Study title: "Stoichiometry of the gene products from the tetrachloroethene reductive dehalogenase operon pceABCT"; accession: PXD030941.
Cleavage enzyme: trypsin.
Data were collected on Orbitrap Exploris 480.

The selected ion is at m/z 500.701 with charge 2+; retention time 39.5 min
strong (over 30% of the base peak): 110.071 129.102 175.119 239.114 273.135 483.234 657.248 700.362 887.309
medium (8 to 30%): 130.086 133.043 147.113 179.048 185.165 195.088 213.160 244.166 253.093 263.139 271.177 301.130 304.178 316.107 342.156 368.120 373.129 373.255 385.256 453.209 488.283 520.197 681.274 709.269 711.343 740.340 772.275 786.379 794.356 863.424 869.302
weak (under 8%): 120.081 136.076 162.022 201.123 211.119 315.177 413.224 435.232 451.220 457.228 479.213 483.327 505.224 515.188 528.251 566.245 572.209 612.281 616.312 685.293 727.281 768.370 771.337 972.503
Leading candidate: IDDHFGHC[Carbamidomethyl]
Conf.: 99%
Close rivals: n/a
Molecular formula: C42H57N13O14S
Matched intensity: 33%
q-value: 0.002
Residues the ladder does not order: D3-H4
Peak labels:
| m/z | ion |
|---|---|
| 110.071 | immonium H |
| 120.081 | immonium F |
| 133.043 | immonium C(cam) |
| 179.048 | y1 |
| 201.123 | a2 |
| 316.107 | y2 |
| 342.156 | HFG internal |
| 368.120 | DDH internal |
| 373.129 | y3 |
| 479.213 | HFGH internal |
| 515.188 | DDHF internal |
| 520.197 | y4 |
| 685.293 | b6 |
| 772.275 | y6 |
| 869.302 | y7-H2O |
| 887.309 | y7 |